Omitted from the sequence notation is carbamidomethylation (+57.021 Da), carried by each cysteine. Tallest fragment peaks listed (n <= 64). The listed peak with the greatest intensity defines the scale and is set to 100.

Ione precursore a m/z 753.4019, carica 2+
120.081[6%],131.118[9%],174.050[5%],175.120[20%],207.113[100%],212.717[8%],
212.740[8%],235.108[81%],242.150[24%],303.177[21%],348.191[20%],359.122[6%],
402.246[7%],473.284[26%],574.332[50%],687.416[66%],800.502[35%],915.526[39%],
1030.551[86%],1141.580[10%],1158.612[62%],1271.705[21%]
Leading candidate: SFLQDDILTAVQR [99%]
Modified residues: none
Molecular formula: C66H108N18O22
Calculated monoisotopic mass: 1504.7886 Da
Bonds covered: 11 of 12
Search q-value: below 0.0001
Precursor neutral mass: 1504.789 Da
Peak annotations: 120.081 (Imm-F), 175.120 (y1), 207.113 (a2), 235.108 (b2), 242.150 (internal LQ), 303.177 (y2), 348.191 (b3), 359.122 (internal QDD), 402.246 (y3), 473.284 (y4), 574.332 (y5), 687.416 (y6), 800.502 (y7), 915.526 (y8), 1030.551 (y9), 1141.580 (y10-NH3), 1158.612 (y10), 1271.705 (y11)

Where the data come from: Sample source (organism): Microbacterium sp. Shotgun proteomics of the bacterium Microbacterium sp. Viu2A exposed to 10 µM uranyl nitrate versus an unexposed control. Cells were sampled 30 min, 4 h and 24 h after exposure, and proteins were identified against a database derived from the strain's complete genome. Sample conditions: strain: Viu2A. Protease used: trypsin. The measurements were made on Q Exactive HF.